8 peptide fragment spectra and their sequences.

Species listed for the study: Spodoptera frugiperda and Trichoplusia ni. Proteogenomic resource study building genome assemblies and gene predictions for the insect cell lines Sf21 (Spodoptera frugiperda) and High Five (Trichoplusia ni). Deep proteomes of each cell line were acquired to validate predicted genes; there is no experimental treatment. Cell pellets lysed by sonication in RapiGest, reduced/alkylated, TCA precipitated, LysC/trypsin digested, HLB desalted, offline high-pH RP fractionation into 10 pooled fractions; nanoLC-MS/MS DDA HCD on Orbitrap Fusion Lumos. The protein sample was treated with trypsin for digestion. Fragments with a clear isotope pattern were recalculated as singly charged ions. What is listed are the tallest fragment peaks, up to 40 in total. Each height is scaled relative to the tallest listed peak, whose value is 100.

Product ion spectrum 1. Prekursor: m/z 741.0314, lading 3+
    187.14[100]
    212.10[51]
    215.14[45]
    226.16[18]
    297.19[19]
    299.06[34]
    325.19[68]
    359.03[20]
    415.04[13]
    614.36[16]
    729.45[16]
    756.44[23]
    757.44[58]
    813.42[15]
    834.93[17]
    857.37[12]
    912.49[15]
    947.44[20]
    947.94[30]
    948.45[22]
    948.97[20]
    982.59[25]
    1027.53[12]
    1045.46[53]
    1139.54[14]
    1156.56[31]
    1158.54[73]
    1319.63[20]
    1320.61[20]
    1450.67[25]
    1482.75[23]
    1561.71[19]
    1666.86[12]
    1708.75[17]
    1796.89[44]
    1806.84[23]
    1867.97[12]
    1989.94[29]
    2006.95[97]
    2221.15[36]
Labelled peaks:
mz,ion
813.42,y(7)
912.49,y(8) +V
1027.53,y(9) +D
1156.56,y(10) +E
1319.63,y(11) +Y
1450.67,y(12) +M
1806.84,y(15) +VEQ
947.44,y(16)^2 +S
2006.95,y(17) +L
215.14,b(2) +TL
1139.54,y(10)-17
1561.71,y(13)-17
1989.94,y(17)-17
187.14,a(2)
947.94,y(16)^2+i
Peptide candidates:
1) TLLSVEQMYEDVSQDHAKK	secure
Precursor error: -0.4 ppm
Explained intensity: 41%
Cleavages seen: 9 of 18
Neutral mass: 2220.072 Da

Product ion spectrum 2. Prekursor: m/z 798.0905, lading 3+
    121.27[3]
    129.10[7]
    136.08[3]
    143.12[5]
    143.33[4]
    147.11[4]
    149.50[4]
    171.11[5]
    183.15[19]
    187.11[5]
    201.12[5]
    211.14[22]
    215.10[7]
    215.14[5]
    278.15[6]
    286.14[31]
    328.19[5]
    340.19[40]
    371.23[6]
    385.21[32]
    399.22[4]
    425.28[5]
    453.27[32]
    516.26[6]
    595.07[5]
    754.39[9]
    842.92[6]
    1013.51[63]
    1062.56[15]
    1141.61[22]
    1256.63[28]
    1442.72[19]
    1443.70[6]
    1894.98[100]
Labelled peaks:
mz,ion
147.11,y(1) +K
278.15,y(2) +M
516.26,y(4) +TH
1013.51,y(9)
1141.61,y(10) +K
1256.63,y(11) +D
1442.72,y(12) +W
842.92,y(14)^2 +EL
1894.98,y(16) +PL
215.10,b(2) +VD
328.19,b(3) +L
385.21,b(4) +G
129.10,y(1)-18
187.11,a(2)
143.12,internal-LG-28
171.11,internal-LG
183.15,internal-IP-28
211.14,internal-IP
286.14,internal-DLG
340.19,internal-PLE
399.22,internal-DLGI
453.27,internal-IPLE
Peptide candidates:
1) VDLGIPLELWDKPSAEITHMK	secure
Precursor error: -0.5 ppm
Explained intensity: 87%
Cleavages seen: 12 of 20
Neutral mass: 2391.250 Da

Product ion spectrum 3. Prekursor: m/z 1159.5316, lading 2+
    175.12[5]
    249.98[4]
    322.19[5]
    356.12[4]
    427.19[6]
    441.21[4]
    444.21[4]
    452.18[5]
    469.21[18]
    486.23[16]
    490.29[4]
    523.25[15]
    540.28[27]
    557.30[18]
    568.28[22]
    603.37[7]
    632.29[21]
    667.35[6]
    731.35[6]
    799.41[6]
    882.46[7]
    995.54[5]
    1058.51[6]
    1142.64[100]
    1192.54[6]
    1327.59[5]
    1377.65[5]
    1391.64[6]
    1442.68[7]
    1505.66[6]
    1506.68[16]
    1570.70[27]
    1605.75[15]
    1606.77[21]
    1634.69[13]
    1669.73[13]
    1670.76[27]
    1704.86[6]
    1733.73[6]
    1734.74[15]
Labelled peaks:
mz,ion
175.12,y(1) +R
322.19,y(2) +F
632.29,y(4) +YM(+15.99)
731.35,y(5) +V
1058.51,y(8) +NNV
1505.66,y(12)
1634.69,y(13) +E
486.23,b(5)
356.12,b(4)-17
469.21,b(5)-17
568.28,b(6)-17
667.35,b(7)-17
1570.70,b(15)-17
1669.73,b(16)-17
Peptide candidates:
1) GNSNLVVENADM(+15.99)NNVVYM(+15.99)FR	probable
Precursor error: +0.8 ppm
Explained intensity: 32%
Cleavages seen: 8 of 19
Neutral mass: 2317.049 Da

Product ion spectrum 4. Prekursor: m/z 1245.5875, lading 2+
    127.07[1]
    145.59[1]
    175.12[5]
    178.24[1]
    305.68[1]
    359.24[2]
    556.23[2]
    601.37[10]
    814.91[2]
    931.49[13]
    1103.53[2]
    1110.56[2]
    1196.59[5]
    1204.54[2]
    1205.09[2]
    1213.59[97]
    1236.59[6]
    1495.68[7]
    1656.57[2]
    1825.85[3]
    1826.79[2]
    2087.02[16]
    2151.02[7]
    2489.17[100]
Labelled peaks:
mz,ion
175.12,y(1) +R
359.24,y(3) +AI
601.37,y(5) +LE
931.49,y(8) +TND
2151.02,y(18)
556.23,b(5)
1196.59,b(10)
2087.02,y(18)-64
1213.59,prec-64^2
1236.59,prec-18^2
Peptide candidates:
1) (-17.03)-QLDSELERLETM(+15.99)DTNDLEAIR	probable
Precursor error: +0.5 ppm
Explained intensity: 56%
Cleavages seen: 7 of 20
Neutral mass: 2489.160 Da

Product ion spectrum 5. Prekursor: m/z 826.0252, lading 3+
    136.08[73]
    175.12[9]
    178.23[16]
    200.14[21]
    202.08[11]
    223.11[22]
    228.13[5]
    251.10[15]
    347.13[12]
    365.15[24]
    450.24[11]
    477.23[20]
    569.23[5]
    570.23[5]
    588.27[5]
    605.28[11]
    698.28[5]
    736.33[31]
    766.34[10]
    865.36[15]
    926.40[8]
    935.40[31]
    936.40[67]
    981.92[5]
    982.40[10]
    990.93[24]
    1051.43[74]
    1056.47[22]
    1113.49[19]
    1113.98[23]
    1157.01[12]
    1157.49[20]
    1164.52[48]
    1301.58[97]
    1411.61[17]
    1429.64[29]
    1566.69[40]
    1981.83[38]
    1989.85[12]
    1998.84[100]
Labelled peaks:
mz,ion
175.12,y(1) +R
477.23,y(4) +GNM
605.28,y(5) +Q
736.33,y(6) +M
865.36,y(7) +E
936.40,y(8) +A
1051.43,y(9) +D
1164.52,y(10) +L
1301.58,y(11) +H
1429.64,y(12) +Q
1566.69,y(13) +H
935.40,y(16)^2 +STD
1998.84,y(17) +E
1056.47,y(18)^2 +I
1113.49,y(19)^2 +N
1157.01,y(20)^2 +S
251.10,b(2) +YS
365.15,b(3) +N
1411.61,y(12)-18
926.40,y(16)-18^2
990.93,y(17)-18^2
347.13,b(3)-18
1157.49,b(10)-18
1981.83,b(17)-18
223.11,a(2)
200.14,internal-NI-28
202.08,internal-SN
228.13,internal-NI
136.08,immonium Y
Peptide candidates:
1) YSNIESTDHQHLDAEMQGNMR	secure
Precursor error: -0.2 ppm
Explained intensity: 90%
Cleavages seen: 16 of 20
Neutral mass: 2475.054 Da

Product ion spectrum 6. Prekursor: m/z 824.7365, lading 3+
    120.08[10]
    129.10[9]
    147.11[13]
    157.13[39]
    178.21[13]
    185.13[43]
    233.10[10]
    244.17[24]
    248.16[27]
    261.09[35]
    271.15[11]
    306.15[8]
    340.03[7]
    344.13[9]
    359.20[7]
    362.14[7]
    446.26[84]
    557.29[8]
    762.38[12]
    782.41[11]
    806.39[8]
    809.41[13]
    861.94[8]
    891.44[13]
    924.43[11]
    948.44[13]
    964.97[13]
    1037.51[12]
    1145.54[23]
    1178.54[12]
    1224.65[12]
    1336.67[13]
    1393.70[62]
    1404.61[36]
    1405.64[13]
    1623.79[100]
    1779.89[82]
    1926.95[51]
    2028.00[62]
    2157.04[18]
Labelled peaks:
mz,ion
147.11,y(1) +K
248.16,y(2) +T
446.26,y(4) +PT
809.41,y(7) +SFE
924.43,y(8) +D
1037.51,y(9) +L
1336.67,y(13)
1393.70,y(14) +G
1623.79,y(16) +TE
861.94,y(17)^2 +V
1779.89,y(18) +G
1926.95,y(19) +F
2028.00,y(20) +T
2157.04,y(21) +E
185.13,b(2) +LA
129.10,y(1)-18
557.29,y(5)-18
157.13,a(2)
233.10,internal-ME-28
261.09,internal-ME
306.15,internal-TFG
344.13,internal-MET-18
362.14,internal-MET
120.08,immonium F
Peptide candidates:
1) LAMETFGVTEGGGGKLDSFEPTTK	secure
Precursor error: -0.5 ppm
Explained intensity: 76%
Cleavages seen: 15 of 23
Neutral mass: 2471.188 Da

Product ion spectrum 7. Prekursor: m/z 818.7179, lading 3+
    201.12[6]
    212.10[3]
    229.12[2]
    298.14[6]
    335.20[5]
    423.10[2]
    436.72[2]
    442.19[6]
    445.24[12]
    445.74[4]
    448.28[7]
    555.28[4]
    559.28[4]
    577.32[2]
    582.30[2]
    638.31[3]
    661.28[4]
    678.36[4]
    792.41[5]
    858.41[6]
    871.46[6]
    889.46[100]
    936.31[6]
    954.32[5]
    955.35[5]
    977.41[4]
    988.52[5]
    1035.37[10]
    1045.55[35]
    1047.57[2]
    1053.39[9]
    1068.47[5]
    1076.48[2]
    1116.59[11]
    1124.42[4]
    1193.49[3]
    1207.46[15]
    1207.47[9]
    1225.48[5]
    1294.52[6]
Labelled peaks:
mz,ion
335.20,y(3) +TSK
448.28,y(4) +L
577.32,y(5) +E
678.36,y(6) +T
792.41,y(7) +N
889.46,y(8) +P
988.52,y(9) +V
1045.55,y(10) +G
1116.59,y(11) +A
954.32,b(8)
1053.39,b(9) +V
1124.42,b(10) +A
1225.48,b(11) +T
871.46,y(8)-18
436.72,y(8)-17^2
298.14,b(3)-18
936.31,b(8)-18
1035.37,b(9)-18
1207.46,b(11)-18
201.12,internal-SL
212.10,internal-PN
423.10,internal-C(+57.02)M(+15.99)D
442.19,internal-PNTE
555.28,internal-PNTEL
Peptide candidates:
1) DSLEC(+57.02)M(+15.99)DSVATLAGVPNTELTSK	secure
Precursor error: +0.7 ppm
Explained intensity: 78%
Cleavages seen: 13 of 22
Neutral mass: 2453.132 Da

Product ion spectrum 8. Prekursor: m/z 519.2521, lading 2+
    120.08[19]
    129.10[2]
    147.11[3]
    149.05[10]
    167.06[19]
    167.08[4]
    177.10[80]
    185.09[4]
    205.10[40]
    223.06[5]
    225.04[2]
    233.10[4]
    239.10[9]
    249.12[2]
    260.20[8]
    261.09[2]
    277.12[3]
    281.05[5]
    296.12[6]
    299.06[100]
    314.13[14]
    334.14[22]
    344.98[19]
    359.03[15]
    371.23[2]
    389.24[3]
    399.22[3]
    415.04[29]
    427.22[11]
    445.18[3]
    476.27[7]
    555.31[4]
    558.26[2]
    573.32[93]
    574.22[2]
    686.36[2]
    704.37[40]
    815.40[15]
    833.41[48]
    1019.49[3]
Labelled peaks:
mz,ion
147.11,y(1) +K
260.20,y(2) +L
389.24,y(3) +E
476.27,y(4) +S
573.32,y(5) +P
704.37,y(6) +M
833.41,y(7) +E
205.10,b(2) +GF
334.14,b(3) +E
129.10,y(1)-18
371.23,y(3)-18
555.31,y(5)-18
686.36,y(6)-18
815.40,y(7)-18
177.10,a(2)
167.08,internal-PS-18
185.09,internal-PS
233.10,internal-EM-28
249.12,internal-FE-28
261.09,internal-EM
277.12,internal-FE
296.12,internal-PSE-18
314.13,internal-PSE
427.22,internal-PSEL
445.18,internal-EMPS
120.08,immonium F
Peptide candidates:
1) GFEMPSELK	secure
Precursor error: -0.3 ppm
Explained intensity: 66%
Cleavages seen: 7 of 8
Neutral mass: 1036.490 Da